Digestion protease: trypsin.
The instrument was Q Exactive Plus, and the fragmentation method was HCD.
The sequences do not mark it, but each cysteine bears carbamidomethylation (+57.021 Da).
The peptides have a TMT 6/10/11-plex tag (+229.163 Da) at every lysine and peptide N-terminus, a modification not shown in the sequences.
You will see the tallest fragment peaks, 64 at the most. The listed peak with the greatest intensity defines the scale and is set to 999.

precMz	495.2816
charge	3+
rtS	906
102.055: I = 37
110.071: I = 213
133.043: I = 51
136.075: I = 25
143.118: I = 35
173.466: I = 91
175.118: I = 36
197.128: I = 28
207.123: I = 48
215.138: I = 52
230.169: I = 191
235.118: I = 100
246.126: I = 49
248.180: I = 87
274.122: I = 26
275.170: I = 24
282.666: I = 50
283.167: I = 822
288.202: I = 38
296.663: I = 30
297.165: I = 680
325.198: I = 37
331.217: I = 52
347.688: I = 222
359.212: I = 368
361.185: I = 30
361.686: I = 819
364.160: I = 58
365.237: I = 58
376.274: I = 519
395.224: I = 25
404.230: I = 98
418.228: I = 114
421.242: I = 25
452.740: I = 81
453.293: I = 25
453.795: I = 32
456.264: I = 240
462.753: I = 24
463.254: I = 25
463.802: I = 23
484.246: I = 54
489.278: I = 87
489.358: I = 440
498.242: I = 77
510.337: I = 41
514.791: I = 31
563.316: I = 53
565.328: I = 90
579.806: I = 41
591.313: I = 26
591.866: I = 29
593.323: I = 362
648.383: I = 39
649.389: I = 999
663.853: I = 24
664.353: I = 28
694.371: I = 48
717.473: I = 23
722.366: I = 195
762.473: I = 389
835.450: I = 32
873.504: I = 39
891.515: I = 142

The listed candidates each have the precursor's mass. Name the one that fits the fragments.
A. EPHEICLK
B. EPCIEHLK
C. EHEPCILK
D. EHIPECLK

A

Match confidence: near certain
Labelled peaks:
102.055	E immonium
110.071	H immonium
133.043	C(cam) immonium
207.123	internal PH-CO
230.169	intact tag
235.118	internal PH
246.126	internal IC-CO
274.122	internal IC
297.165	b3^2
325.198	y3^2
331.217	a1
359.212	b1
361.686	b4^2
364.160	internal PHE
376.274	y1
418.228	b5^2
456.264	b2
489.278	precursor-H2O^3
489.358	y2
498.242	b6^2
514.791	y6^2
563.316	y7^2
565.328	a3
593.323	b3
649.389	y3
694.371	a4
722.366	b4
762.473	y4
835.450	b5
873.504	y5-H2O
891.515	y5